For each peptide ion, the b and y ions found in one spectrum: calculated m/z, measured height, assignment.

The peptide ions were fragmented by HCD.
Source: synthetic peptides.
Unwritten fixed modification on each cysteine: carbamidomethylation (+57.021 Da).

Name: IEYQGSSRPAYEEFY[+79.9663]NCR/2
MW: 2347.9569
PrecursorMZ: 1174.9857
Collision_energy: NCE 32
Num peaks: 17
175.1190 30 y1
243.1339 18 b2
335.1496 8 y2
449.1925 9 y3
534.2559 8 b4
692.2222 9 y4
836.3347 14 y12++
839.2906 29 y5
879.8507 10 y13++
908.3615 33 y14++
921.4424 67 b8
1053.9224 100 y16++
1089.5323 10 b10
1097.3757 13 y7
1381.6383 13 b12
1428.5291 58 y10
1510.6809 16 b13

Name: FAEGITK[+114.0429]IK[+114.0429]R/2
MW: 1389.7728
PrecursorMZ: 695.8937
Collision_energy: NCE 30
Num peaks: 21
175.1190 21 y1
219.1128 40 b2
348.1554 8 b3
405.1768 20 b4
417.2568 23 y2
437.2669 15 y5++
493.8089 7 y6++
518.2609 6 b5
522.3196 17 y7++
530.3409 27 y3
586.8409 29 y8++
622.3595 14 y9++
772.4788 26 y4
861.4465 4 b7
873.5265 100 y5
974.5306 3 b8
986.6105 13 y6
1043.6320 52 y7
1172.6746 25 y8
1216.6685 5 b9
1243.7117 5 y9

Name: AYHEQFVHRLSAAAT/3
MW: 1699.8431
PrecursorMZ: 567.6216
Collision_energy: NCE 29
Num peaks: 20
120.0655 50 y1
191.1026 15 y2
235.1077 1 b2
372.1666 14 b3
501.2092 7 b4
584.7859 10 b9++
629.2678 5 b5
641.3280 8 b10++
665.3491 2 y12++
684.8440 21 b11++
689.3940 2 y7
720.3625 49 b12++
733.8786 11 y13++
755.8811 100 b13++
776.3362 5 b6
791.3997 40 b14++
826.4530 4 y8
875.4046 4 b7
925.5214 1 y9
1012.4636 2 b8

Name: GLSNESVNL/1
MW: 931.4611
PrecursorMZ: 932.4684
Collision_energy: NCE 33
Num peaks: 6
171.1128 42 b2
246.1448 83 y2
258.1448 43 b3
372.1878 27 b4
501.2303 100 b5
588.2624 29 b6

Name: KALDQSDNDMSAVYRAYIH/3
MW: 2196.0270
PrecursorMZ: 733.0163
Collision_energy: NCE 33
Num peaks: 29
156.0768 100 y1
200.1394 6 b2
269.1608 11 y2
313.2234 8 b3
428.2504 10 b4
432.2242 2 y3
461.2507 1 y7++
494.2225 3 b9++
496.7693 1 y8++
503.2613 2 y4
540.2853 3 y9++
556.3090 2 b5
605.8055 3 y10++
643.3409 1 b6
659.3624 3 y5
758.3679 3 b7
821.3699 2 y14++
822.4257 8 y6
872.4108 1 b8
883.4124 2 b16++
921.4941 5 y7
942.9127 2 y16++
964.9440 5 b17++
987.4378 7 b9
992.5312 5 y8
999.4547 2 y17++
1021.4860 2 b18++
1079.5632 8 y9
1210.6038 2 y10

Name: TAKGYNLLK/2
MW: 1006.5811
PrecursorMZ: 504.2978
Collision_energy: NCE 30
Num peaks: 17
147.1128 38 y1
173.0921 23 b2
260.1969 16 y2
301.1870 3 b3
318.1610 2 b6++
373.2809 3 y3
418.2554 100 y7++
431.2451 2 b8++
453.7740 28 y8++
487.3239 4 y4
635.3148 14 b6
650.3872 8 y5
707.4086 90 y6
748.3988 27 b7
835.5036 54 y7
861.4828 12 b8
906.5407 4 y8

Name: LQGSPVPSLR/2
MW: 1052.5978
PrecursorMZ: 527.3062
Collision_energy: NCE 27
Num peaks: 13
175.1190 1 y1
242.1499 39 b2
299.1714 7 b3
334.7081 2 y6++
386.2034 9 b4
470.7642 5 y9++
472.2878 22 y4
571.3562 2 y5
582.3246 2 b6
668.4090 58 y6
755.4410 9 y7
812.4625 100 y8
940.5211 2 y9

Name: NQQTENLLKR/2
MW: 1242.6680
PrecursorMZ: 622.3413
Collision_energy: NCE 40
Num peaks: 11
175.1190 100 y1
243.1088 35 b2
303.2139 31 y2
371.1674 8 b3
416.2980 24 y3
437.2613 3 y7++
529.3820 19 y4
643.4250 41 y5
772.4676 34 y6
873.5153 76 y7
1001.5738 49 y8

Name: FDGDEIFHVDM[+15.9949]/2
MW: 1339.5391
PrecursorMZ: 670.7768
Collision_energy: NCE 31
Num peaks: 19
166.0532 28 y1
263.1026 100 b2
281.0802 22 y2
320.1241 15 b3
380.1486 10 y3
435.1510 17 b4
517.2075 43 y4
564.1936 9 b5
588.2538 2 b10++
664.2759 45 y5
677.2777 4 b6
777.3600 23 y6
906.4026 16 y7
961.4050 5 b8
1021.4295 6 y8
1060.4734 7 b9
1078.4509 42 y9
1175.5004 8 b10
1193.4779 23 y10

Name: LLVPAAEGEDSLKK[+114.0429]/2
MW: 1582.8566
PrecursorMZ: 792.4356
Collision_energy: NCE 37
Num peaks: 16
227.1754 100 b2
261.1557 24 y1
326.2438 3 b3
389.2507 52 y2
502.3347 10 y3
589.3668 21 y4
629.8173 14 y11++
679.3515 2 y12++
704.3937 13 y5
833.4363 7 y6
890.4578 33 y7
1019.5004 17 y8
1090.5375 23 y9
1161.5746 20 y10
1258.6273 39 y11
1357.6958 2 y12